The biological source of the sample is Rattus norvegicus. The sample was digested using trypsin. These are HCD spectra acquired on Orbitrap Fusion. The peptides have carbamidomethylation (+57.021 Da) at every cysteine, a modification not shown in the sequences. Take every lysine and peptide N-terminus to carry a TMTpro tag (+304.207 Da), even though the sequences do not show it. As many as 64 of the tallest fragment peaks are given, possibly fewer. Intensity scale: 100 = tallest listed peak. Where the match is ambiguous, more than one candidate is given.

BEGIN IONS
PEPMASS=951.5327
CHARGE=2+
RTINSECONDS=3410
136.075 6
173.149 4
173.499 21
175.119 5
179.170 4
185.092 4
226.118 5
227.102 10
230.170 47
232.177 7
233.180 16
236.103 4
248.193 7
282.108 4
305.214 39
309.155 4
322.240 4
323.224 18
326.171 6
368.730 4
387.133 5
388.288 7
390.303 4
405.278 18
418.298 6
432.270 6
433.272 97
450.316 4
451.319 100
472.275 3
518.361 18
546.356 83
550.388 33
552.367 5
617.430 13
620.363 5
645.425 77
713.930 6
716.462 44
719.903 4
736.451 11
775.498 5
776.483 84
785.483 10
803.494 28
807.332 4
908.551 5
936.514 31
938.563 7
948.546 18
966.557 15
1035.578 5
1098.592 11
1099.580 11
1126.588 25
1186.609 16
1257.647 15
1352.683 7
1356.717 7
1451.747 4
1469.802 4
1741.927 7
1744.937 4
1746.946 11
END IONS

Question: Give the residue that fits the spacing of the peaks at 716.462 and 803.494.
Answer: For a gap of 87.032, the match is serine (S), with residue mass 87.032.

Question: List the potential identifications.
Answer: QLVASYCPEVK
Conf.: firm, 99%

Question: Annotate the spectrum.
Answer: imm. Y (136.075), internal PE (227.102), cleaved tag (305.214), internal PEV (326.171), internal CPE (387.133), a1 (405.278), b1 (433.272), y1 (451.319), a2 (518.361), b2 (546.356), y2 (550.388), a3 (617.430), b3 (645.425), b4 (716.462), a5 (775.498), y4 (776.483), b5-H2O (785.483), b5 (803.494), y5 (936.514), a6 (938.563), b6-H2O (948.546), b6 (966.557), a7 (1098.592), y6 (1099.580), b7 (1126.588), y7 (1186.609), y8 (1257.647), b9 (1352.683), y9 (1356.717), b10 (1451.747), y10 (1469.802)

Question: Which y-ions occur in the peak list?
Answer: y1, y2, y4, y5, y6, y7, y8, y9 and y10.

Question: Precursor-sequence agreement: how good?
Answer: Theoretical m/z = 951.5362, thus error = -3.6 ppm.

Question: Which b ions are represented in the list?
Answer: b1, b2, b3, b4, b5, b6, b7, b9 and b10.

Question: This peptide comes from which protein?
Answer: Semaphorin 4B (Sema4b, F1LSV0), residues 782 to 792.